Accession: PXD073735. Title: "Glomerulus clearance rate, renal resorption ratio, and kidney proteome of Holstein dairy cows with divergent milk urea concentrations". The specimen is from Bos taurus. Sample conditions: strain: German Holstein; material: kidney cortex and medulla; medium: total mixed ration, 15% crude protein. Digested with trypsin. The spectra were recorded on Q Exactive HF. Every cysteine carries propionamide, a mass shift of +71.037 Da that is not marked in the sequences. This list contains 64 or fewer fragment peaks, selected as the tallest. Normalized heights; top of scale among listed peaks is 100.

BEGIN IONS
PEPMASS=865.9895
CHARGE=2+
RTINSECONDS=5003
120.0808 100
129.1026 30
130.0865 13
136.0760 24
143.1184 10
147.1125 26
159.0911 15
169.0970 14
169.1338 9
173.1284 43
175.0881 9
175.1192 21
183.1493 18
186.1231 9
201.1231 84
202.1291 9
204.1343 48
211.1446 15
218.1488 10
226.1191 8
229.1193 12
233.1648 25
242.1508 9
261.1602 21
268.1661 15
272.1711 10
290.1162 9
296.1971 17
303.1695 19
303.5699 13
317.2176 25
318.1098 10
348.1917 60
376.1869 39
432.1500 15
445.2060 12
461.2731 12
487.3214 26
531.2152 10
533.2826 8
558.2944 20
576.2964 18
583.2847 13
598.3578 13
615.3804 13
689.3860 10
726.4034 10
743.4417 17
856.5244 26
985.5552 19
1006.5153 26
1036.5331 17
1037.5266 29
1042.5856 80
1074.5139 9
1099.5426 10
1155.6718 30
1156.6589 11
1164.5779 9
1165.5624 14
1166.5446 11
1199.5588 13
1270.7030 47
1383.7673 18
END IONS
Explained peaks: y(1) = 147.1125; y(2) = 204.1343; y(3) = 317.2176; y(5) = 487.3214; y(6) = 615.3804; y(7) = 743.4417; y(8) = 856.5244; y(9) = 985.5552; y(10) = 1042.5856; y(11) = 1155.6718; y(12) = 1270.7030; y(13) = 1383.7673; b(2) = 201.1231; b(3) = 348.1917; b(4) = 461.2731; b(5) = 576.2964; b(6) = 689.3860; y(1)-H2O = 129.1026; y(1)-NH3 = 130.0865; y(2)-H2O = 186.1231; y(6)-NH3 = 598.3578; b(5)-H2O = 558.2944; a(2) = 173.1284; internal-LD = 229.1193; internal-LF-CO = 233.1648; internal-LQ = 242.1508; internal-LF = 261.1602; internal-FLD = 376.1869; immonium F = 120.0808
Top candidate: SLFLDLGELQQGLLGK
Confidence: 0.99
Runners-up: n/a
Chemical formula: C79H131N19O24
Calculated mass: 1729.9614 Da
Error: +1.7 ppm
Bonds covered: 13 of 15
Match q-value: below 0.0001
Protein's organism: Bos taurus
Observed mass: 1729.964 Da
Order not shown by the fragments: S1-L2, G12-L13